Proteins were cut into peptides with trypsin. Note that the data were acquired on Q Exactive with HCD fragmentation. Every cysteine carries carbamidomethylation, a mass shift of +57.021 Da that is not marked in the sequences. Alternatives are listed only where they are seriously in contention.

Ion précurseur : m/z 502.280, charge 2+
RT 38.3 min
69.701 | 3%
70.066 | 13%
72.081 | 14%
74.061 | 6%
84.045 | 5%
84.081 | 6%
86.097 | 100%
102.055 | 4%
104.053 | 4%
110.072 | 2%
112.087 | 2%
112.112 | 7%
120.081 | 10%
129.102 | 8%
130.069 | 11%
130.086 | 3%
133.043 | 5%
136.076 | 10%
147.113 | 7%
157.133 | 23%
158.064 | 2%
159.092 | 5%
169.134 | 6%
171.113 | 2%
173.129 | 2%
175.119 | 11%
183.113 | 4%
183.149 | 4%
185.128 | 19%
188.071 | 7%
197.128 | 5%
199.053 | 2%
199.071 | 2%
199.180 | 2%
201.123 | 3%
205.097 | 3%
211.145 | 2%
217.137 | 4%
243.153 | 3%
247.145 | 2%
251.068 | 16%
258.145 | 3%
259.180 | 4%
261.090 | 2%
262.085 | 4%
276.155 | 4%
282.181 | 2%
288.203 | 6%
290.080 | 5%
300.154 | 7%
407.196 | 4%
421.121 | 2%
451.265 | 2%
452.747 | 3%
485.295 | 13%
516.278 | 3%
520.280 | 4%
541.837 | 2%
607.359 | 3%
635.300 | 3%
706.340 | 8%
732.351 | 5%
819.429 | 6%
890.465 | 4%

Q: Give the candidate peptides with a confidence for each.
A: LAIADLMEK
ID confidence: 0.99
Alternatives: none close

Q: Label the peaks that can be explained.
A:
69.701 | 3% none
70.066 | 13% none
72.081 | 14% none
74.061 | 6% none
84.045 | 5% immonium E-H2O
84.081 | 6% immonium K-NH3
86.097 | 100% immonium L/I
102.055 | 4% immonium E
104.053 | 4% immonium M
110.072 | 2% none
112.087 | 2% none
112.112 | 7% none
120.081 | 10% none
129.102 | 8% y1-H2O
130.069 | 11% none
130.086 | 3% y1-NH3
133.043 | 5% none
136.076 | 10% none
147.113 | 7% y1
157.133 | 23% a2
158.064 | 2% none
159.092 | 5% none
169.134 | 6% none
171.113 | 2% none
173.129 | 2% none
175.119 | 11% none
183.113 | 4% none
183.149 | 4% none
185.128 | 19% b2
188.071 | 7% none
197.128 | 5% none
199.053 | 2% none
199.071 | 2% none
199.180 | 2% none
201.123 | 3% none
205.097 | 3% none
211.145 | 2% none
217.137 | 4% none
243.153 | 3% none
247.145 | 2% none
251.068 | 16% none
258.145 | 3% y2-H2O
259.180 | 4% none
261.090 | 2% ME internal
262.085 | 4% none
276.155 | 4% y2
282.181 | 2% none
288.203 | 6% none
290.080 | 5% none
300.154 | 7% IAD internal
407.196 | 4% y3
421.121 | 2% none
451.265 | 2% none
452.747 | 3% none
485.295 | 13% none
516.278 | 3% none
520.280 | 4% y4
541.837 | 2% none
607.359 | 3% none
635.300 | 3% none
706.340 | 8% y6
732.351 | 5% none
819.429 | 6% y7
890.465 | 4% y8

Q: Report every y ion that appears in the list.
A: y1, y2, y3, y4, y6, y7 and y8.

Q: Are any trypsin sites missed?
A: There are none.

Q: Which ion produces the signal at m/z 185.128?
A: m/z 185.128 is due to b2, that is, the first 2 residues (LA), charge 1+.

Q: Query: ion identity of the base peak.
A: The signal at m/z 86.097 is annotated immonium L/I: the immonium ion of leucine or isoleucine.